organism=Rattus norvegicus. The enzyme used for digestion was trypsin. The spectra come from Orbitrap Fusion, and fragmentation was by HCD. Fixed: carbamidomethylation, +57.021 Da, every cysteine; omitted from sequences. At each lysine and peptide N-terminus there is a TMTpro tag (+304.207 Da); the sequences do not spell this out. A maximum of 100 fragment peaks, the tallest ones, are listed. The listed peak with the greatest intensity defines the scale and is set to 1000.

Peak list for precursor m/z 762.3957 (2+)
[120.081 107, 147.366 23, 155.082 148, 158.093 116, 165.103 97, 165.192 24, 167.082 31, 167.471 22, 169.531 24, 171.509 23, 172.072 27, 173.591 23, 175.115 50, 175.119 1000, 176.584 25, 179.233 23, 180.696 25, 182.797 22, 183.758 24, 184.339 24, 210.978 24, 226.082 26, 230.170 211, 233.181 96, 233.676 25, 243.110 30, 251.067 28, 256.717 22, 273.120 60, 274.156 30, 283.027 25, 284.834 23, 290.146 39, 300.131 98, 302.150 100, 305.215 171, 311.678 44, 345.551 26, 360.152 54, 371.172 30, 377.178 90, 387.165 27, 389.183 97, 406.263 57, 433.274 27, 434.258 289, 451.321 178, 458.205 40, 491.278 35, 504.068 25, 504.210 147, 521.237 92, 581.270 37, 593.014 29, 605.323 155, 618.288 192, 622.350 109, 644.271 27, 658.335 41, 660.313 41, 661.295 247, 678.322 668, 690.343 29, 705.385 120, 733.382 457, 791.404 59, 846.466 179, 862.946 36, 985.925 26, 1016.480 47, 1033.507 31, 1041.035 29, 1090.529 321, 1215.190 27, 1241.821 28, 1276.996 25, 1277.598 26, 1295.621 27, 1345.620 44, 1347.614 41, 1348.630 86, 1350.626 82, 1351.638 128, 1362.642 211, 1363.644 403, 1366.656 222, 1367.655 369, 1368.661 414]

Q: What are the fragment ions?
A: y1 +R = 175.119, y2 +D = 290.146, y3 +S = 377.178, y5 +GF = 581.270, y6 +P = 678.322, y7 +I = 791.404, y9 +NQ = 1033.507, y10 +G = 1090.529, b1 +E = 434.258, b2 +G = 491.278, b3 +N = 605.323, b4 +Q = 733.382, b5 +I = 846.466, y1-17 = 158.093, y2-17 = 273.120, y3-17 = 360.152, y6-18 = 660.313, y6-17 = 661.295, y9-17 = 1016.480, a1 = 406.263, a4 = 705.385, int(PG) = 155.082, int(GN) = 172.072, int(NQ) = 243.110, int(GNQ) = 300.131, int(PGF) = 302.150, int(PGFS) = 389.183, int(PGFSD) = 504.210, Imm-F = 120.081, cleaved tag = 305.215

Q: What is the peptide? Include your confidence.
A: EGNQIPGFSDR, probability 0.99

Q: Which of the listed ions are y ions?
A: y1, y2, y3, y5, y6, y7, y9 and y10.